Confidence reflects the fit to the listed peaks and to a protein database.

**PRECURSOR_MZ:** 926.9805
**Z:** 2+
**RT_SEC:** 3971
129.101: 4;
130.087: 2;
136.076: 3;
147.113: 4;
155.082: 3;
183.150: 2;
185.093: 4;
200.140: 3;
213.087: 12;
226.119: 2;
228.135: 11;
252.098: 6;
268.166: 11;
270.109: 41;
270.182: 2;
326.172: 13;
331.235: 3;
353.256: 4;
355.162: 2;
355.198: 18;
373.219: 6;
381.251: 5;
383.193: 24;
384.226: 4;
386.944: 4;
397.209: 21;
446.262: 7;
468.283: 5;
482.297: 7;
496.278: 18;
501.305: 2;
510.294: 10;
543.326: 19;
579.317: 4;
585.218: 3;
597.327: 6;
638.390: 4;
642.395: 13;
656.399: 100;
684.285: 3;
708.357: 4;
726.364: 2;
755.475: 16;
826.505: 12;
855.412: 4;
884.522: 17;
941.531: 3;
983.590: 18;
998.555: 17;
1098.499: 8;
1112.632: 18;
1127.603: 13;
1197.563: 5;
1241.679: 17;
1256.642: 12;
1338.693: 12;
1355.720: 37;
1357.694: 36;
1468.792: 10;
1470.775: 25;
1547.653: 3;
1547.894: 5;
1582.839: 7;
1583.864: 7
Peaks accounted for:
129.101 y1-H2O
130.087 y1-NH3
147.113 y1
155.082 int PG
185.093 a2
213.087 b2
252.098 b3-H2O
268.166 int PGL
270.109 b3
326.172 int PLD
331.235 y3
355.198 a4
381.251 int PGLL
383.193 b4
397.209 int PLDA
446.262 y4
468.283 a5
482.297 int PGLLT
496.278 b5
510.294 int PLDAI
579.317 b6-H2O
597.327 b6
638.390 y6-H2O
656.399 y6
708.357 b7-H2O
726.364 b7
755.475 y7
826.505 y8
855.412 b8
941.531 y9
998.555 y10
1098.499 b11
1127.603 y11
1197.563 b12
1256.642 y12
1357.694 y13
1470.775 y14
1583.864 y15
Proposed peptide: DPGLLTEEGDAVPLDAIK, probability 0.99
Chemical formula: C81H133N19O30; Bonds covered: 14 of 17; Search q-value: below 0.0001; Observed mass: 1851.946 Da

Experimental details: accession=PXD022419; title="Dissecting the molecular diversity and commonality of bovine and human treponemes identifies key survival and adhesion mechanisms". Sample details: organism: Treponema phagedenis; material: cell pellet. The proteins underwent trypsin digestion. Data were collected on Q Exactive.